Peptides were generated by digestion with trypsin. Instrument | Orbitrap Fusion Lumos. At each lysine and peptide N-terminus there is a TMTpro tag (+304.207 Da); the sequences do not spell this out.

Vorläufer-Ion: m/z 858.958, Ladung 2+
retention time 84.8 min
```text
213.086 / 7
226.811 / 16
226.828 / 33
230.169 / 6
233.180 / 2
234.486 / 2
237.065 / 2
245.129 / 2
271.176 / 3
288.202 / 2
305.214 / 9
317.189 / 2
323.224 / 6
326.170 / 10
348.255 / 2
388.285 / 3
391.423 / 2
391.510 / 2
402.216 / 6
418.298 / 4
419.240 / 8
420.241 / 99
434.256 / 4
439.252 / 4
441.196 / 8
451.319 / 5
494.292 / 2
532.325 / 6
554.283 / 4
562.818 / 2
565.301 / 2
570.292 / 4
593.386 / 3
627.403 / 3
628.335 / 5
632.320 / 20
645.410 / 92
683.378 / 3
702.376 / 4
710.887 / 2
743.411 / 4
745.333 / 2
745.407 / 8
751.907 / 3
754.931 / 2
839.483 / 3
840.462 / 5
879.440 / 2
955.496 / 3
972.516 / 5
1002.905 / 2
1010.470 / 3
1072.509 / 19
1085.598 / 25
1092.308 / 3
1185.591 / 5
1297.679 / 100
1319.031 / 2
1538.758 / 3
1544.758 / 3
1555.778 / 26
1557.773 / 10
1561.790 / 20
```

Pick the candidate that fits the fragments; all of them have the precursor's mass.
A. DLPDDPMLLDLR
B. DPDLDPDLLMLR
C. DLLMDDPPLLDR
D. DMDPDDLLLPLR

Choice B, DPDLDPDLLMLR. The matched b and y ions number 5 for A, 12 for B, 2 for C and 3 for D.

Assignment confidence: almost certain, 99%
What each peak is: 213.09 int PD; 245.13 int LM; 271.18 y2-NH3; 288.20 y2; 305.21 intact tag; 326.17 int PDL; 402.22 y3-NH3; 419.24 y3; 420.24 b1; 439.25 int PDLL; 441.20 int PDLD; 532.33 y4; 570.29 int PDLLM; 632.32 b3; 645.41 y5; 683.38 int PDLLML; 743.41 y6-NH3; 745.41 b4; 839.48 y7-H2O; 840.46 y7-NH3; 955.50 y8-NH3; 972.52 y8; 1072.51 b7; 1085.60 y9; 1185.59 b8; 1297.68 y11